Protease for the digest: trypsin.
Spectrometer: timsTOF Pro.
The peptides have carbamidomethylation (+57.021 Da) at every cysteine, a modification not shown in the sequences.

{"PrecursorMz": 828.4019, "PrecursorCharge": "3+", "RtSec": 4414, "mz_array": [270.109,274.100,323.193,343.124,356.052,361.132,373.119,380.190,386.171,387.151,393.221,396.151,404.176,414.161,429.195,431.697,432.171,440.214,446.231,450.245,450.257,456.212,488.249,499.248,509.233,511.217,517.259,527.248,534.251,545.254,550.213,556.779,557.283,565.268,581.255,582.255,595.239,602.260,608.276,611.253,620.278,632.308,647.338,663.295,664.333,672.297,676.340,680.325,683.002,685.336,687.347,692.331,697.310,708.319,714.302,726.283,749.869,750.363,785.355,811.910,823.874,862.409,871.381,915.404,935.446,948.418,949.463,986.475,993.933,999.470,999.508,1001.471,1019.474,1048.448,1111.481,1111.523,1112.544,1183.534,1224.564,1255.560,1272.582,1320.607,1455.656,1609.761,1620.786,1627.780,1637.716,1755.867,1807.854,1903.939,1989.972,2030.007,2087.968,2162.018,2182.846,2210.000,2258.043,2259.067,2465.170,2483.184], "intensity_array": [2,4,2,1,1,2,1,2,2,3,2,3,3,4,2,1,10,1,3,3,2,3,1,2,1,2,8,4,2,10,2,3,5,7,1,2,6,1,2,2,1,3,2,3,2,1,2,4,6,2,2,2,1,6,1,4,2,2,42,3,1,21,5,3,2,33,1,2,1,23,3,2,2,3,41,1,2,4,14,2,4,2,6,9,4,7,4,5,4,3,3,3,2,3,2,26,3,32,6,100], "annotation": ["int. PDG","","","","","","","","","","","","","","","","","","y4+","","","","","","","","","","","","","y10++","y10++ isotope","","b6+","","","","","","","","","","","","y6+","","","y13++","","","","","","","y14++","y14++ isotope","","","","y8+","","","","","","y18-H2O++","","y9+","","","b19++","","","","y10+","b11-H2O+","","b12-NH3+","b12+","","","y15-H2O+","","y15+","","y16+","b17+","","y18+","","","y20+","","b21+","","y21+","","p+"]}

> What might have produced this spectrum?
(-17.03)-QLPDGSFKEESAVIHGEMVGDVR (confidence 99%)
Likely interfering peptide: ASSGEIYYGYDGAFR/2 at m/z 828.37, with 393.221 = y3+ | 432.171 = b5+ | 450.245 = y4+ | 545.254 = b6+ | 565.268 = y5+ | 708.319 = b7+ | 785.355 = y7+ | 871.381 = b8+ | 948.418 = y8+ | 1111.481 = y9+ | 1224.564 = y10+